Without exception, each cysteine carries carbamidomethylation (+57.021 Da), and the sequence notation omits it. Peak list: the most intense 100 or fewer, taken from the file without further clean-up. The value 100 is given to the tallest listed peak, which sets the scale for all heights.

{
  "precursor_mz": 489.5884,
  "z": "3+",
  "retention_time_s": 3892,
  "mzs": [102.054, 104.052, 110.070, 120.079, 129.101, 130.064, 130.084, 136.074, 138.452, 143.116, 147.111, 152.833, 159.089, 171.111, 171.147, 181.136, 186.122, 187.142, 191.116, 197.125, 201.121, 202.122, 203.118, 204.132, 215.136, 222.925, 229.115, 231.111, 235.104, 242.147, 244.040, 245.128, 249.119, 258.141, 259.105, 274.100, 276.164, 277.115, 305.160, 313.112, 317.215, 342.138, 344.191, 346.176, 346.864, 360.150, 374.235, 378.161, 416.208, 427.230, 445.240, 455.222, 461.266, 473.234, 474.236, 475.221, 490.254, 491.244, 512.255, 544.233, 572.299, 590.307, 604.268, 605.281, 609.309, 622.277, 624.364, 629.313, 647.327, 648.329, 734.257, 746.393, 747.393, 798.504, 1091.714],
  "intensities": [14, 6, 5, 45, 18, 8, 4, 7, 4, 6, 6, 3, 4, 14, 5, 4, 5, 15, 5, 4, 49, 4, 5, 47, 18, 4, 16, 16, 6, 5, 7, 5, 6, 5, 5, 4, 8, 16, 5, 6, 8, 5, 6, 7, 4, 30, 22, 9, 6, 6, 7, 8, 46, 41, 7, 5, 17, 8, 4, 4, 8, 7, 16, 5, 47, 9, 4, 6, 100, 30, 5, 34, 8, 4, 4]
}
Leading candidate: EFTLMVVGESGLGK
Conf.: almost certain, 99%
Molecular formula: C65H107N15O21S
Precursor mass error: -3.6 ppm
Bond coverage: 12 of 13
Peak labels:
  102.054 a1
  104.052 imm. M
  120.079 imm. F
  129.101 y1-H2O
  130.084 y1-NH3
  143.116 internal GL-CO
  147.111 y1
  171.111 internal GL
  186.122 y2-H2O
  187.142 internal TL-CO
  197.125 internal TL-H2O
  203.118 internal MV-CO
  204.132 y2
  215.136 internal TL
  231.111 internal MV
  245.128 internal LM
  249.119 a2
  258.141 internal SGL
  259.105 b2-H2O
  274.100 internal GES
  277.115 b2
  317.215 y3
  346.176 internal TLM
  360.150 b3-H2O
  374.235 y4
  378.161 b3
  445.240 internal TLMV
  461.266 y5
  473.234 b4-H2O
  474.236 b4-H2O 13C
  491.244 b4
  572.299 y6-H2O
  590.307 y6
  604.268 b5-H2O
  622.277 b5
  629.313 y7-H2O
  647.327 y7
  648.329 y7 13C
  746.393 y8
  747.393 y8 13C

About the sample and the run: organism=Homo sapiens. The sample: strain: HCA2-hTert; material: primary fibroblasts; genotype: wild type; treatment: heavy SILAC labeling (13C6 Arg, 13C6 Lys); time: 4 days of labeling; medium: SILAC MEM with 15% dialyzed FBS; setting: confluent quiescent culture; fraction: 5. Note that fragmentation was by HCD.